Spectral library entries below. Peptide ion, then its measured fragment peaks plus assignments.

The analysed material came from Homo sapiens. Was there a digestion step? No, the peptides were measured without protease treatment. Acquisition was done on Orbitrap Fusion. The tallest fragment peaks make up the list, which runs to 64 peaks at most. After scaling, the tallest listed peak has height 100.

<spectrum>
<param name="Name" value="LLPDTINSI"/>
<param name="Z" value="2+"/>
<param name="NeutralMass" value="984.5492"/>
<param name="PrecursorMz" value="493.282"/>
<mzs>86.096 87.055 129.102 132.102 136.076 173.129 185.092 187.144 199.181 201.123 202.082 204.098 213.087 215.139 217.082 219.134 227.175 228.135 270.109 270.145 296.124 305.645 314.135 314.651 315.167 316.150 333.177 381.213 383.193 399.224 409.209 427.218 427.734 446.261 524.236 540.303 541.262 556.296 557.202 557.300 610.282 611.271 628.293 635.376 653.387 664.362 670.286 696.357 697.401 723.365 724.352 741.377 742.367 759.387 759.456 767.428 783.368 784.434 827.428 836.448 854.460 967.542 985.413 985.632</mzs>
<intensities>100.0 5.6 3.2 25.1 3.3 16.3 4.4 5.3 55.3 7.1 7.0 2.4 22.6 2.4 3.0 22.8 38.5 5.1 3.5 4.3 21.3 3.5 33.3 2.6 7.3 5.3 10.3 5.7 3.1 9.3 9.4 10.5 3.0 3.0 3.7 7.4 12.2 2.9 4.4 6.3 7.3 5.4 13.1 8.0 16.8 3.5 7.0 9.1 2.5 2.6 2.8 51.5 22.2 88.8 3.9 17.4 4.4 6.0 4.5 7.3 16.7 15.4 3.5 2.9</intensities>
<annotation>"imm. L/I" "imm. N" "" "y1" "" "" "internal PD-CO" "internal TI-CO" "a2" "y2-H2O" "internal NS" "" "internal PD" "internal TI" "internal DT" "y2" "b2" "internal IN" "" "" "internal PDT-H2O" "" "internal PDT" "" "y3-H2O" "y3-NH3" "y3" "" "" "" "" "internal LPDT" "" "y4" "" "b5" "internal PDTIN" "" "" "" "" "" "internal PDTINS" "b6-H2O" "b6" "" "" "" "" "" "" "y7-H2O" "y7-NH3" "y7" "" "b7" "" "" "" "b8-H2O" "b8" "" "" ""</annotation>
</spectrum>
Confidence in the match: confident, 99%

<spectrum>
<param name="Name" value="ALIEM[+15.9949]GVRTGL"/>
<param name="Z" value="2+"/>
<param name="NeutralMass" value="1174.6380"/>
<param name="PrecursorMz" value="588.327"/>
<mzs>86.096 157.133 173.483 185.128 215.138 243.133 290.171 298.212 446.272 545.341 579.321 602.362 685.399 728.405 730.381 749.397 796.430 814.441 860.429 878.442 886.482 927.527 991.525 1044.547 1175.646 1473.617</mzs>
<intensities>9.0 6.1 1.9 5.0 1.3 1.8 2.0 1.5 6.7 1.1 1.5 10.4 5.3 1.7 3.7 9.1 2.4 10.7 1.6 17.1 4.3 4.7 15.6 2.4 100.0 1.6</intensities>
<annotation>"imm. L/I" "a2" "" "b2" "internal IE-CO" "internal IE" "y3" "b3" "y4" "y5" "prec-H2O++" "y6" "y7-CH4SO" "" "b7" "y7" "" "y8-CH4SO" "y8-H2O" "y8" "b8" "y9-CH4SO" "y9" "b10" "prec" ""</annotation>
</spectrum>
Confidence in the match: confident, 99%

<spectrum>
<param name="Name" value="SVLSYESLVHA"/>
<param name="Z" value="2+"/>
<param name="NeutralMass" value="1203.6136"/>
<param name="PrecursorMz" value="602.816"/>
<mzs>86.096 87.055 110.071 115.259 119.813 120.080 122.023 123.826 124.014 124.649 128.107 132.102 136.075 143.118 149.434 153.314 159.113 166.053 173.128 173.480 175.119 181.097 187.108 191.792 197.129 201.123 204.214 225.792 227.114 237.135 238.419 243.134 257.196 294.458 300.192 326.183 387.225 465.240 496.119 526.132 526.299 530.224 532.280 536.710 561.699 570.244 578.256 593.812 629.019 655.342 679.328 698.837 813.295 816.400 818.406 850.511 905.438 929.478 1018.522 1073.416 1078.863 1185.511 1203.510 1204.623</mzs>
<intensities>21.3 1.4 9.0 1.4 1.4 6.0 1.4 1.9 1.2 1.2 1.2 1.9 6.7 1.6 1.5 1.7 33.7 1.9 21.0 10.4 1.8 1.6 23.6 1.8 3.6 6.9 1.9 1.8 16.6 2.4 2.0 5.1 2.9 2.2 8.8 5.3 5.2 3.0 2.9 3.9 8.1 3.6 2.8 2.8 2.7 3.9 4.6 8.0 3.4 12.6 5.2 3.0 3.3 3.1 21.4 4.4 43.8 3.6 70.5 12.7 4.6 13.7 100.0 93.2</intensities>
<annotation>"imm. L/I" "" "imm. H" "" "" "" "" "" "" "" "" "" "imm. Y" "" "" "" "a2" "" "internal LS-CO" "" "" "" "b2" "" "" "internal LS" "" "" "y2" "internal VH" "" "" "" "" "b3" "y3" "b4" "" "" "" "y5" "" "b5-H2O" "" "" "" "" "prec-H2O++" "" "y6" "b6" "" "" "" "y7" "" "y8" "" "y9" "" "" "" "" "prec"</annotation>
</spectrum>
Confidence in the match: confident, 99%

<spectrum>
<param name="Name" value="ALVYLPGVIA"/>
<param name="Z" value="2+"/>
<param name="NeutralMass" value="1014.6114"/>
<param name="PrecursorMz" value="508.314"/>
<mzs>86.096 90.055 99.043 118.086 120.081 129.102 132.102 136.075 155.081 157.133 173.128 173.486 175.107 185.128 189.123 201.123 203.139 211.145 226.155 253.191 254.149 263.138 277.155 284.196 325.187 329.147 333.663 339.239 348.192 367.234 376.221 399.260 402.239 419.267 438.270 446.232 447.260 456.282 461.278 530.301 532.350 551.258 560.345 569.268 569.366 597.263 629.365 633.358 700.404 702.441 714.417 732.436 741.394 742.452 779.406 789.391 813.487 841.469 878.434 926.568 993.540 995.514 1015.513 1015.625</mzs>
<intensities>47.2 2.2 1.5 4.0 2.4 2.7 1.6 3.6 5.5 6.3 3.7 4.5 4.9 10.0 2.8 2.2 13.2 1.5 2.8 1.4 7.4 2.0 1.5 6.1 1.9 1.5 1.4 2.9 3.1 2.8 2.2 2.7 1.6 1.8 3.6 2.1 5.8 15.1 2.8 3.0 3.2 1.9 11.7 5.9 3.5 7.2 2.5 2.4 3.7 1.9 5.8 2.2 1.9 2.6 15.0 2.1 56.0 2.6 8.7 11.6 2.7 100.0 21.6 6.1</intensities>
<annotation>"imm. L/I" "y1" "" "" "" "" "" "imm. Y" "internal PG" "a2" "" "" "" "b2" "" "" "y2" "internal LP" "" "" "internal PGV" "internal VY" "internal YL" "b3" "" "" "" "" "" "internal LPGV" "internal LVY" "" "" "a4" "" "" "b4" "y5" "" "" "a5" "" "b5" "" "y6" "" "" "" "" "" "b7" "" "" "" "" "" "b8" "" "" "b9" "" "" "" "prec"</annotation>
</spectrum>
Confidence in the match: confident, 99%